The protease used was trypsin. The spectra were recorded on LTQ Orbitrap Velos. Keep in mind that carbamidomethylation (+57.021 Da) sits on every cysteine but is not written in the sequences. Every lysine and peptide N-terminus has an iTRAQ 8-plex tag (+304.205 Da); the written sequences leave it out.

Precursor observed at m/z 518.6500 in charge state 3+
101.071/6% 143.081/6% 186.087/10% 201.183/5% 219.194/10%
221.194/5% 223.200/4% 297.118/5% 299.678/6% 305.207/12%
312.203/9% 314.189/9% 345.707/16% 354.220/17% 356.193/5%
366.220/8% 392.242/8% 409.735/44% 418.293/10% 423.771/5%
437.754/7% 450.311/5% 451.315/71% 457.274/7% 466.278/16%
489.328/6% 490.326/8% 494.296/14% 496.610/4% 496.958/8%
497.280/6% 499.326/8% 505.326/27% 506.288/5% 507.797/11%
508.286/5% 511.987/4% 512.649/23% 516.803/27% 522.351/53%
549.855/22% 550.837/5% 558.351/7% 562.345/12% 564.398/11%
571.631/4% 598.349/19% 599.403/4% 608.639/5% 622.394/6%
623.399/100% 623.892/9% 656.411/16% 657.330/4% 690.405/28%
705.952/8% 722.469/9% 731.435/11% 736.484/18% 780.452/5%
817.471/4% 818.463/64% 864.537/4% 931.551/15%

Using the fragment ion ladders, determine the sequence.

The precursor at m/z 518.6500, charge 3+, has a neutral mass of 1552.928 Da.

y-ion ladder, read starting at the C-terminus, from H2O plus a proton (19.018):
y1 451.315: +432.297 = K(+304.21)
y2 522.351: +71.036 = A
y3 623.399: +101.048 = T
y4 736.484: +113.085 = L/I
y5 864.537: +128.053 = Q
From the final y ion to the full peptide (MH+): 689.40 = residues not identified by this step

b ions: N-terminus first, starting mass one proton (1.007):
b1 392.242: +391.235 = S with the terminal +304.21
b2 505.326: +113.084 = L/I
b3 562.345: +57.019 = G
b4 690.405: +128.060 = Q
b5 818.463: +128.058 = Q
b6 931.551: +113.088 = L/I
From the last b ion to the whole peptide (MH+, less water): 604.37 = residues not identified by this step

Calculated mass 1552.940 Da; matched peptide SIGQQITAK. The ladders do not distinguish L from I.

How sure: 0.99
Fragment assignments: 451.315 (y1+); 522.351 (y2+); 623.399 (y3+); 312.203 (y3++); 736.484 (y4+); 864.537 (y5+); 392.242 (b1+); 505.326 (b2+); 562.345 (b3+); 690.405 (b4+); 818.463 (b5+); 931.551 (b6+); 423.771 (y5-H2O++); 516.803 (y7-NH3++); 512.649 (parent-H2O+++); 186.087 (int(GQ)); 101.071 (imm. Q)